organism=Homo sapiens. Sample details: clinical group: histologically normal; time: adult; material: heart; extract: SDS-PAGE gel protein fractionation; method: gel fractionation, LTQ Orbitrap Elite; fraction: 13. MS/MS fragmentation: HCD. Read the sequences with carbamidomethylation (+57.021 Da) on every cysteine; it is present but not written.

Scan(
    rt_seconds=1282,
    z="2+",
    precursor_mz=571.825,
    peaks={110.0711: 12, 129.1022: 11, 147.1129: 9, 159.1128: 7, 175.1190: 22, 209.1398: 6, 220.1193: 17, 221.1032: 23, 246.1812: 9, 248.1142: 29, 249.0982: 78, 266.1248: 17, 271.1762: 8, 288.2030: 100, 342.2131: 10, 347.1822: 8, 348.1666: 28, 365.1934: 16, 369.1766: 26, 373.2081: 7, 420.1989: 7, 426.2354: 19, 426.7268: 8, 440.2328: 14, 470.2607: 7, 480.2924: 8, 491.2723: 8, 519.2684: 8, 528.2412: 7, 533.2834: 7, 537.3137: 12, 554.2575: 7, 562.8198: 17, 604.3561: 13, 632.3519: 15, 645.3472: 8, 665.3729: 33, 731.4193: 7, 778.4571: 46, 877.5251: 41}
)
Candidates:
#1 QHVLGAGPHVK: firm, 99%
Mods: none
Elemental formula: C51H83N17O13
Calculated monoisotopic mass: 1141.6356 Da
Intensity explained: 54%
Bond coverage: 7 of 10
Source protein: Cytochrome b-c1 complex subunit 2, mitochondrial (UQCRC2, P22695)
Neutral mass: 1141.635 Da
Residues whose order the peaks leave open: Q1-H2, G5-A6, P8-H9
Fragment assignments:
m/z 110.0711: imm H
m/z 129.1022: y(1)-H2O
m/z 147.1129: y(1)
m/z 246.1812: y(2)
m/z 248.1142: b(2)-H2O
m/z 249.0982: b(2)-NH3
m/z 266.1248: b(2)
m/z 347.1822: b(3)-H2O
m/z 348.1666: b(3)-NH3
m/z 365.1934: b(3)
m/z 440.2328: b(9)-H2O^2+
m/z 480.2924: y(4)
m/z 537.3137: y(5)
m/z 562.8198: precursor-H2O^2+
m/z 645.3472: b(7)-H2O
m/z 665.3729: y(7)
m/z 778.4571: y(8)
m/z 877.5251: y(9)